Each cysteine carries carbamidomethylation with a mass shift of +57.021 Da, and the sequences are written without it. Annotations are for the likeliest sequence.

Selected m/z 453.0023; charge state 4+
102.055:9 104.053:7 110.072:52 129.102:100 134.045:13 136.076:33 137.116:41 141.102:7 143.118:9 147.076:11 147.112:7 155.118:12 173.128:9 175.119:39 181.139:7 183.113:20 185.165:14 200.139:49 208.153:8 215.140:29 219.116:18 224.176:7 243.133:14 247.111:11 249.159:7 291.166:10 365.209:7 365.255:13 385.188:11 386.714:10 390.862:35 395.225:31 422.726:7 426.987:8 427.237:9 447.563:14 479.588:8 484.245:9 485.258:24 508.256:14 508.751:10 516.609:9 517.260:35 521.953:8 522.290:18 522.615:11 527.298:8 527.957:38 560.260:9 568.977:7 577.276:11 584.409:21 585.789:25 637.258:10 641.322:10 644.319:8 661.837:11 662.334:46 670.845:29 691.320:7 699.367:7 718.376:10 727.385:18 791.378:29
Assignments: 175.119 -> y1+, 395.225 -> y6++, 517.260 -> y8++, 585.789 -> y9++, 390.862 -> y9+++, 670.845 -> y11++, 447.563 -> y11+++, 727.385 -> y12++, 485.258 -> y12+++, 527.957 -> y13+++, 661.837 -> b12++, 386.714 -> y6-NH3++, 508.256 -> y8-H2O++, 508.751 -> y8-NH3++, 577.276 -> y9-NH3++, 662.334 -> y11-NH3++, 718.376 -> y12-H2O++, 200.139 -> a2+, 102.055 -> immonium E, 110.072 -> immonium H
Best hit: NLKLGIHEDSTNRRR (confidence 99%)
Mods: none | Theoretical neutral mass: 1807.9765 Da | Matched intensity: 45% | Backbone bonds with an ion: 8 of 14 | Taxon: Homo sapiens

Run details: The origin of the sample is Homo sapiens. Experimental condition: material: cell lysate; method: SILAC, Q Exactive; silac pair: MCF-10A vs MCF-7. Protease for the digest: trypsin. Fragmentation mode: HCD.